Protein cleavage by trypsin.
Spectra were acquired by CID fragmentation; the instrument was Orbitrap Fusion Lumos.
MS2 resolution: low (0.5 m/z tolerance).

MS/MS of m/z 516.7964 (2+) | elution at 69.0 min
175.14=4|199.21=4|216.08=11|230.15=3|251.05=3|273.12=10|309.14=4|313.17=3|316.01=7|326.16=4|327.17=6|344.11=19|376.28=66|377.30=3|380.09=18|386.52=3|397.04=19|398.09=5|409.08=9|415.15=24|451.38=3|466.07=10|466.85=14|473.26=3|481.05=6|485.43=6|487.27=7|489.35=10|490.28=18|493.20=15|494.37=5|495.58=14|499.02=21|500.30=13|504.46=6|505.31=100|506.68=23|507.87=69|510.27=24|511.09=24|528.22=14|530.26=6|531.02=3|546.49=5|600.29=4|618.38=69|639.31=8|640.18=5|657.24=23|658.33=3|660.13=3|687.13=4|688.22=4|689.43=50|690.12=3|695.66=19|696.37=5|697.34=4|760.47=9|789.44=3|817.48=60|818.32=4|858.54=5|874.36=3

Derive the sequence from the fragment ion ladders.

A precursor at m/z 516.7964 with charge 2+ means a neutral mass of 1031.578 Da.

The y ions, taken from the C-terminus, build up from water plus a proton (19.018):
y1 376.28: +357.26 = K(+229.16)
y2 505.31: +129.03 = E
y3 618.38: +113.07 = L/I
y4 689.43: +71.05 = A
y5 760.47: +71.04 = A
y6 817.48: +57.01 = G
From the last y ion up to MH+: 215.11 = possibly N + T, or Q + S

Starting from a proton (1.007), the b series reads from the N-terminus:
b2 216.08: +215.07 = possibly N + T, or Q + S
b3 273.12: +57.04 = G
b4 344.11: +70.99 = A
b5 415.15: +71.04 = A
b6 528.22: +113.07 = L/I
b7 657.24: +129.02 = E
Interval from the last b ion to the full peptide (MH+ less H2O): 357.33 = K(+229.16)

The steps fix [215.07 Da]GAALEK[+229.1629], where a mass stands for residues that they leave open. I and L are not distinguished.

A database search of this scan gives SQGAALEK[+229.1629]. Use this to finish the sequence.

215.07 Da is SQ, whose residues add up to 215.091.
Peptide mass: 1031.581 Da (calculated).

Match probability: 99%
Fragment annotation: 505.31 y2 | 618.38 y3 | 507.87 p-18^2 | 376.28 y1 | 817.48 y6 | 689.43 y4 | 415.15 b5 | 510.27 b6-18 | 657.24 b7 | 344.11 b4 | 528.22 b6 | 500.30 a6 | 216.08 b2 | 273.12 b3 | 760.47 y5 | 639.31 b7-18 | 487.27 y2-18 | 327.17 b4-17 | 326.16 b4-18 | 818.32 y6 iso1 | 600.29 y3-18 | 658.33 b7 iso1 | 377.30 y1 iso1 | 473.26 y7^2